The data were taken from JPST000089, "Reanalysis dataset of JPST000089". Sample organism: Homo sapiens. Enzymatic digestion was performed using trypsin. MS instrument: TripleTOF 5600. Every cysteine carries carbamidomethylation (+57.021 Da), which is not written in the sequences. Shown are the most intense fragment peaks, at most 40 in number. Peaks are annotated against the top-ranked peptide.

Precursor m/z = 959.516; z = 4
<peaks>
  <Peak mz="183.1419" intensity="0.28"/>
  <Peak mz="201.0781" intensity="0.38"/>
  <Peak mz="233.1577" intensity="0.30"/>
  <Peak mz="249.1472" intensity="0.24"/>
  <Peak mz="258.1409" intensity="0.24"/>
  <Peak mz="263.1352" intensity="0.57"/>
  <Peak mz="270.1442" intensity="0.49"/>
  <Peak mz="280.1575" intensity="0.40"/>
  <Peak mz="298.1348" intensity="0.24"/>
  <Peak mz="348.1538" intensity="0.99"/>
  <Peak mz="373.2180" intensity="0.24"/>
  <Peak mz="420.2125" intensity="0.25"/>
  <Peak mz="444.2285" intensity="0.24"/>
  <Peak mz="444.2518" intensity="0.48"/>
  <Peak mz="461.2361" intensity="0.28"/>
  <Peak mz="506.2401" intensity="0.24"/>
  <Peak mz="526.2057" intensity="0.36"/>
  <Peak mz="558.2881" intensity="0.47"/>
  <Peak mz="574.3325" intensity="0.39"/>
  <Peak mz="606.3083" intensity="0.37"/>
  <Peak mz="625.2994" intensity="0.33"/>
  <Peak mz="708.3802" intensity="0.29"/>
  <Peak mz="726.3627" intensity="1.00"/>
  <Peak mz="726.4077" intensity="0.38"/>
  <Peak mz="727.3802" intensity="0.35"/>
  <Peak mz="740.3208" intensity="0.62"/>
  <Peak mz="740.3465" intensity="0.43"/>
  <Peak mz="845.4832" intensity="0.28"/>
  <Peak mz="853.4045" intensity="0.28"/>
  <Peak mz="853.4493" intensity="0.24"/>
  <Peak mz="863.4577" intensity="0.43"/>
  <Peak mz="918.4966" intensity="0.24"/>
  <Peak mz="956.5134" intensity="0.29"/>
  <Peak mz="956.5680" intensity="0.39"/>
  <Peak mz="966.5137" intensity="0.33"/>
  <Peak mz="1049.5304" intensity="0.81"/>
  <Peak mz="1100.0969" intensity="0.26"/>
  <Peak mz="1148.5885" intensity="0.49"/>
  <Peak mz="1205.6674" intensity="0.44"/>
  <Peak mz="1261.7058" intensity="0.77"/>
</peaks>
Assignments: {"444.2518": "y4", "558.2881": "y5 +N", "863.4577": "y8 +HPA", "1049.5304": "y9 +W", "1148.5885": "y10 +V", "918.4966": "y17++", "1100.0969": "y20++ +SYL", "1261.7058": "y23++ +LPI", "348.1538": "b3 +AEF", "461.2361": "b4 +I", "574.3325": "b5 +L", "258.1409": "y2-H2O", "708.3802": "y7-H2O", "966.5137": "y18-NH3++", "625.2994": "int(PNGQEV)"}
Hits:
1. AEFILPNGQEVDLPISYLTSVSSLIVWHPANPAEK (high, 90%)
Molecular formula: C177H272N42O53
Theoretical neutral mass: 3833.9880 Da
Organism: Homo sapiens
Precursor neutral mass: 3834.035 Da